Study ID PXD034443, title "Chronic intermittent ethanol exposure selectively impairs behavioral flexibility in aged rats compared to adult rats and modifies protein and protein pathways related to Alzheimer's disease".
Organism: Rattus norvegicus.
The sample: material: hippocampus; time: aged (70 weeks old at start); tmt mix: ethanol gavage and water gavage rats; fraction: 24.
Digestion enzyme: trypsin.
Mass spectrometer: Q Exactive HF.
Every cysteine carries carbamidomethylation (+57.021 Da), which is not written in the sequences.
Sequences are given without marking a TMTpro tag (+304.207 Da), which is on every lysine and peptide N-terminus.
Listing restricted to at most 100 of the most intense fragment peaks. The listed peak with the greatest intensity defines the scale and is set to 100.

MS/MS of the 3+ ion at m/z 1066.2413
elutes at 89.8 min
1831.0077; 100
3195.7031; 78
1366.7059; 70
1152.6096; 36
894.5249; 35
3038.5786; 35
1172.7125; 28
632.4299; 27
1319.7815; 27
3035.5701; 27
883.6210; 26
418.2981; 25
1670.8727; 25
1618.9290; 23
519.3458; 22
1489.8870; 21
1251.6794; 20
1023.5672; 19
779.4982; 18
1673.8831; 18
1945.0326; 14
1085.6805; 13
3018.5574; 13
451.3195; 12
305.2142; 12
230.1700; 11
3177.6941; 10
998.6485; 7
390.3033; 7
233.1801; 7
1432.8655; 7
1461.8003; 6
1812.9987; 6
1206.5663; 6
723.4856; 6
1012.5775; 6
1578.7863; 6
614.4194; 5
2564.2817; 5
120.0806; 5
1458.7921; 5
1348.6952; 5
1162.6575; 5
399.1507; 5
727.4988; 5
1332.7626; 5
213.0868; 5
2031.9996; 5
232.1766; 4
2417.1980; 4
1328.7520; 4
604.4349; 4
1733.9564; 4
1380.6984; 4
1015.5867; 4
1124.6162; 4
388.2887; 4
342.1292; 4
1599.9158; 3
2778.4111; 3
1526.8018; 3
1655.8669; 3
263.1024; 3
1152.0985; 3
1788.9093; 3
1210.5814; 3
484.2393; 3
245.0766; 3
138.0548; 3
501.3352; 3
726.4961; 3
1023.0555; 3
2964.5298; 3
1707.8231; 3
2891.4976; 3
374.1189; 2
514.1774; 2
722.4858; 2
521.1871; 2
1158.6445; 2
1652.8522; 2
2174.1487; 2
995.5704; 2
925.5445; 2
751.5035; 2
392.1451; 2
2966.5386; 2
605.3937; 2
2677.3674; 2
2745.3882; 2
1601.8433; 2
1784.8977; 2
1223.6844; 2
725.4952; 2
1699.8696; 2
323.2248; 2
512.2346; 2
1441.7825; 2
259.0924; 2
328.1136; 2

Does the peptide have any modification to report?
No.

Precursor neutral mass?
A neutral mass of 3195.702 Da follows from (m/z − 1.00728) × 3.

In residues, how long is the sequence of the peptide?
20 residues long.

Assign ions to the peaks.
| m/z | ion |
|---|---|
| 451.3195 | y1 +K |
| 883.6210 | y2 +K |
| 998.6485 | y3 +D |
| 1085.6805 | y4 +S |
| 1172.7125 | y5 +S |
| 1319.7815 | y6 +F |
| 1432.8655 | y7 +L |
| 1489.8870 | y8 +G |
| 1618.9290 | y9 +E |
| 1733.9564 | y10 +D |
| 1831.0077 | y11 +P |
| 1023.0555 | y13^2 +VD |
| 2174.1487 | y14 +E |
| 1152.0985 | y15^2 +E |
| 418.2981 | b1 +L |
| 519.3458 | b2 +T |
| 632.4299 | b3 +I |
| 779.4982 | b4 +F |
| 894.5249 | b5 +D |
| 1023.5672 | b6 +E |
| 1152.6096 | b7 +E |
| 1251.6794 | b8 +V |
| 1366.7059 | b9 +D |
| 1578.7863 | b11 +PD |
| 1707.8231 | b12 +E |
| 1812.9987 | y11-H2O |
| 501.3352 | b2-H2O |
| 614.4194 | b3-H2O |
| 1348.6952 | b9-H2O |
| 390.3033 | a1 |
| 604.4349 | a3 |
| 751.5035 | a4 |
| 995.5704 | a6 |
| 1124.6162 | a7 |
| 1223.6844 | a8 |
| 213.0868 | int DP |
| 245.0766 | int DE |
| 259.0924 | int EE |
| 263.1024 | int FD |
| 328.1136 | int DPD |
| 342.1292 | int PDE |
| 374.1189 | int DEE |
| 392.1451 | int FDE |
| 399.1507 | int PDEG |
| 512.2346 | int PDEGL |
| 521.1871 | int FDEE |
| 120.0806 | immonium F |
| 305.2142 | whole tag |

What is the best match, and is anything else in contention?
LTIFDEEVDPDEGLFSSDKK
Probability correct: 99%